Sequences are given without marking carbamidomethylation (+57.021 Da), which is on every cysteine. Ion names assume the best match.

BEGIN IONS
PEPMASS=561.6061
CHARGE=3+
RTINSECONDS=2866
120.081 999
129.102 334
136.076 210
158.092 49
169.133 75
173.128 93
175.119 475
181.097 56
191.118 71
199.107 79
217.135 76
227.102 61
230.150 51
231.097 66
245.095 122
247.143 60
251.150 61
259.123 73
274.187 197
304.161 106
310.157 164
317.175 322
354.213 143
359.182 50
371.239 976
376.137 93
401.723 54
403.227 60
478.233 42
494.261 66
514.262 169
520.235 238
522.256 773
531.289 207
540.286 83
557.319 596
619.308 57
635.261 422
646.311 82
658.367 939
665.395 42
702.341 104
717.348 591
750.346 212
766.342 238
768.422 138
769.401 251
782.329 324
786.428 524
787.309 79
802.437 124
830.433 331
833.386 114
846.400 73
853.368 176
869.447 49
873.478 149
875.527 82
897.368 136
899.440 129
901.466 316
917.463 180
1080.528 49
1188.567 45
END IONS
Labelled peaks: 175.119 is y1 +R; 274.187 is y2 +V; 371.239 is y3 +P; 557.319 is y4 +W; 658.367 is y5 +T; 786.428 is y6 +Q; 917.463 is y7 +M; 230.150 is b2 +KT; 522.256 is b4 +EY; 619.308 is b5 +P; 310.157 is b5++; 766.342 is b6 +M[Oxidation]; 158.092 is y1-NH3; 354.213 is y3-NH3; 768.422 is y6-H2O; 769.401 is y6-NH3; 702.341 is b6-CH4SO; 833.386 is b7-CH4SO; 494.261 is a4; 231.097 is int TE; 245.095 is int PM[Oxidation]; 376.137 is int PM[Oxidation]M; 136.076 is Y immonium
Matches: {"KTEYPM[Oxidation]MQTWPVR": "probable, 95%"}
Mods: oxidation on M6
Formula: C75H115N19O21S2
Mass error: +0.5 ppm
Protein match: V-type proton ATPase catalytic subunit A (SMACR_07533, A0A8S8ZUJ3)
Location: 419-431
Species: Sordaria macrospora
Probable co-eluting peptide: CFRPVGLAFDSEER, charge 3, m/z 561.60; its peaks: 304.161 is y2; 520.235 is y4; 635.261 is y5; 717.348 is b6; 782.329 is y6; 830.433 is b7; 853.368 is y7; 901.466 is b8

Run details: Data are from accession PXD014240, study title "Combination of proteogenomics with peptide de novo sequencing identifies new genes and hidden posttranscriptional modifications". The analysed material came from Sordaria macrospora. Recorded for this sample: strain: R19027 (wild type); genotype: wild type; genome: PRJNA391581; material: mycelium; time: 7 days; medium: BMM liquid medium; method: trypsin digestion, pH 8. enzyme=trypsin.